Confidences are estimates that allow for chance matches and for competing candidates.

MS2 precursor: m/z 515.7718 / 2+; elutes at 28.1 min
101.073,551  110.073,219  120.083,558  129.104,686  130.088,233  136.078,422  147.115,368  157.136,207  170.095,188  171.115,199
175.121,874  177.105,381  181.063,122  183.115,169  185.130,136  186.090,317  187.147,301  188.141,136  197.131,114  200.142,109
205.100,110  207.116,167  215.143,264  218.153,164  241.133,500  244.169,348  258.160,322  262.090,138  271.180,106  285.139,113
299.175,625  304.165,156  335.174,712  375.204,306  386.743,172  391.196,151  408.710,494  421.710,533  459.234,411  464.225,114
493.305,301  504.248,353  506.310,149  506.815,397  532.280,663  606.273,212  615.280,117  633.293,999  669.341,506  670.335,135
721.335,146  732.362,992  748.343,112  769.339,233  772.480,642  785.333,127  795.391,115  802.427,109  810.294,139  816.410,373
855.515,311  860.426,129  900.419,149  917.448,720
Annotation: 335.17 -> y6^2+, 129.10 -> y1-18, 532.28 -> y5, 120.08 -> imm. F, 101.07 -> imm. Q, 669.34 -> y6, 241.13 -> b4-18^2+, 408.71 -> y7^2+, 459.23 -> y8^2+, 816.41 -> y7, 147.12 -> y1, 187.15 -> a2, 215.14 -> b2, 130.09 -> y1-17, 110.07 -> imm. H, 218.15 -> y2, 795.39 -> b7-18, 197.13 -> b2-18, 200.14 -> y2-18
Call: LTFHGEQAK
Confidence in the match: high, 90%
Alternative assignments: -
Modified residues: none | Precursor mass error: +4.6 ppm | Bond coverage: 6 of 8 | Order not shown by the fragments: G5-Q7

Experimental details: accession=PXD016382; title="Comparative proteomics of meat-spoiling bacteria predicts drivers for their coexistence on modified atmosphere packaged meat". Sample conditions: material: bacterial cells; medium: meat simulation medium; time: exponential growth phase. The proteins were cleaved with trypsin. Spectra were acquired by HCD fragmentation; the instrument was Q Exactive HF-X.